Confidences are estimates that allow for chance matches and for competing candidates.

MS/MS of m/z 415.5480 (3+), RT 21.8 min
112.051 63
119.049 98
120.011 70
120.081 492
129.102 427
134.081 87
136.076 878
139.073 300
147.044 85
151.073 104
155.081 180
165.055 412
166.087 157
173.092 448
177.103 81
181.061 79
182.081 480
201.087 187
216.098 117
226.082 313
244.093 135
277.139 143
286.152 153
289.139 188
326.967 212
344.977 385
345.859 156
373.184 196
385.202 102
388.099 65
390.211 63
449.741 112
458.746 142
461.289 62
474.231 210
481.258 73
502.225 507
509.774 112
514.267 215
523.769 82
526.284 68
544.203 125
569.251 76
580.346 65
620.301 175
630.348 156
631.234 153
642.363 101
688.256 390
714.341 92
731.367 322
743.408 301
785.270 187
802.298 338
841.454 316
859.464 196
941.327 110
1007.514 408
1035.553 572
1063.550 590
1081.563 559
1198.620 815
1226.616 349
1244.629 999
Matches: {"RESETKKGFY": 0.99}
Modifications: none
Chemical formula: C55H85N15O18
Calculated mass: 1243.6197 Da
Precursor mass error: +2.0 ppm
Explained intensity: 44%
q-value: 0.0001
From protein: Src-like-adapter (SLA, Q13239)
Position in protein: 111-120
Species: Homo sapiens
Observed mass: 1243.622 Da
Residues whose order the peaks leave open: R1-E2
What each peak is: prec = 1244.629 | Y immonium = 136.076 | b(9) = 1063.550 | a(9) = 1035.553 | b(4) = 502.225 | F immonium = 120.081 | y(1) = 182.081 | b(6) = 731.367 | b(7)-18 = 841.454 | y(6) = 743.408 | y(4) = 514.267 | a(4) = 474.231 | b(3) = 373.184 | b(7) = 859.464 | b(2) = 286.152 | b(8)^2 = 458.746 | b(8)-18^2 = 449.741 | y(5) = 642.363 | b(6)-17 = 714.341 | b(9)-17^2 = 523.769 | KKGF internal = 461.289

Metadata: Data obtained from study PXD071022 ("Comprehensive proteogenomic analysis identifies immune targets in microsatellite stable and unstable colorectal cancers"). The analysed material came from Homo sapiens. The peptides under study were measured in the absence of a protease digestion step. The peptides were measured on Orbitrap Ascend.